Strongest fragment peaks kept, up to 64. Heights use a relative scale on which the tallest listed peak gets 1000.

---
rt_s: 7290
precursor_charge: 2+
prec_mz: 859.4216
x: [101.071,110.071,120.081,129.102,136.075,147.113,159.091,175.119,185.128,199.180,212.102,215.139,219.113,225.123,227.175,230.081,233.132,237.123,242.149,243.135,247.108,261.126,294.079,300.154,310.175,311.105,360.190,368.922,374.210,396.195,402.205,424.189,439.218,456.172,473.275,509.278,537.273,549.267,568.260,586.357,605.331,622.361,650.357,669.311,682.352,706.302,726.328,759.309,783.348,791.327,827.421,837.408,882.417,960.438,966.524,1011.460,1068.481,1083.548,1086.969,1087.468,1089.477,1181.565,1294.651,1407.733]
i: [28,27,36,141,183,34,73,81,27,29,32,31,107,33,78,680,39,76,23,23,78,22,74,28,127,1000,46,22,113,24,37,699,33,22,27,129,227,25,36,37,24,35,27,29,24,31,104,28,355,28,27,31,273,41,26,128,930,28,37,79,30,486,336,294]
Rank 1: YM[+15.9949]ILLGEVGGTEEYK [about even] / YM[+15.9949]LLLGEVGGTEEYK [about even]
Leucine and isoleucine cannot be told apart here.
Observed mass: 1716.829 Da
Fragment assignments for the first candidate: 311.105 = b2; 1068.481 = y10; 424.189 = b3; 1181.565 = y11; 783.348 = y7; 1294.651 = y12; 1407.733 = y13; 882.417 = y8; 537.273 = b4; 136.075 = immonium Y; 129.102 = y1-H2O; 509.278 = a4; 1011.460 = y9; 310.175 = y2; 374.210 = internal M[+15.9949]IL; 726.328 = y6; 227.175 = internal IL; 247.108 = b2-CH4SO; 360.190 = b3-CH4SO; 233.132 = internal M[+15.9949]I-CO; 586.357 = b5-CH4SO; 568.260 = y4; 622.361 = a5; 147.113 = y1; 439.218 = y3; 669.311 = y5; 199.180 = internal IL-CO; 300.154 = internal LGE; 473.275 = b4-CH4SO; 827.421 = precursor-CH4SO^2; 650.357 = b5; 396.195 = a3; 261.126 = internal M[+15.9949]I

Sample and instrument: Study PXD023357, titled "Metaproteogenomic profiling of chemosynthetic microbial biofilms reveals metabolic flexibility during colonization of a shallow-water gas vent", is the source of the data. Sample details: organism: microbial mat metagenome (Epsilon- and Gammaproteobacteria); material: filamentous microbial biofilm; setting: shallow-water marine gas vent, about 3 m depth; extract: total protein, Laemmli buffer and urea, in-gel trypsin digest; method: label-free nanoLC-MS/MS, C18, Q Exactive HF, data-dependent acquisition. Protease for the digest: trypsin.